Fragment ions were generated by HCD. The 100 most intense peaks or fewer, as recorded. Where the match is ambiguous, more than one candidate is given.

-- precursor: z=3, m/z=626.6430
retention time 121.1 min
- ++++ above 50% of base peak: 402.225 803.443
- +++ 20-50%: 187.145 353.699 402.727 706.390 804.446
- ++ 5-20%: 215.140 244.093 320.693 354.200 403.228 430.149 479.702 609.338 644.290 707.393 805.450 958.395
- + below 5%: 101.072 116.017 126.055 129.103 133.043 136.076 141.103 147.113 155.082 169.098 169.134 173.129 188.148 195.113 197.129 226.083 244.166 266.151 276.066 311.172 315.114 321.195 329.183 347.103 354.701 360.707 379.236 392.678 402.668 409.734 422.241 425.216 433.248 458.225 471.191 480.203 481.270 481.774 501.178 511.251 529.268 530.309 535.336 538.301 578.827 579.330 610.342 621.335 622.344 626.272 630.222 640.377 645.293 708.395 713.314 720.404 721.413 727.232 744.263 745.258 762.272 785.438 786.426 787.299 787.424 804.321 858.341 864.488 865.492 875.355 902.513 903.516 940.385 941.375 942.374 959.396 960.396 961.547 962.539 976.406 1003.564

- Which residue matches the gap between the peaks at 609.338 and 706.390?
  The gap is 97.052, which matches proline (P), residue mass 97.053.

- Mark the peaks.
  425.22  y3+
538.30  y4+
609.34  y5+
706.39  y6+
353.70  y6++
803.44  y7+
402.23  y7++
902.51  y8+
1003.56  y9+
215.14  b2+
329.18  b3+
458.23  b4+
529.27  b5+
644.29  b6+
804.32  b7+
875.36  b8+
976.41  b9+
785.44  y7-H2O+
197.13  b2-H2O+
311.17  b3-H2O+
511.25  b5-H2O+
787.30  b7-NH3+
958.40  b9-H2O+
187.15  a2+
141.10  internal-PA-CO
169.10  internal-PA
195.11  internal-PP
226.08  internal-NE-H2O
244.09  internal-NE
266.15  internal-PPA
276.07  internal-DC[Carbamidomethyl]
347.10  internal-ADC[Carbamidomethyl]
379.24  internal-PPAI
535.34  internal-PPAIR
133.04  imm C(cam)
136.08  imm Y
188.15  a2+ M+1
354.20  y6++ M+1
354.70  y6++ M+2
402.73  y7++ M+1
403.23  y7++ M+2
610.34  y5+ M+1
645.29  b6+ M+1
707.39  y6+ M+1
708.40  y6+ M+2
804.45  y7+ M+1
805.45  y7+ M+2
903.52  y8+ M+1
959.40  b9-H2O+ M+1
960.40  b9-H2O+ M+2

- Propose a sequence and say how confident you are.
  {"TLNEADC[Carbamidomethyl]ATVPPAIRSY": 0.99}

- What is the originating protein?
  Succinate dehydrogenase [ubiquinone] flavoprotein subunit, mitochondrial (SDHA, P31040), residues 648 to 664.

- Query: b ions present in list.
  b2, b3, b4, b5, b6, b7, b8 and b9.

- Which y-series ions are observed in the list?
  y3, y4, y5, y6, y7, y8 and y9.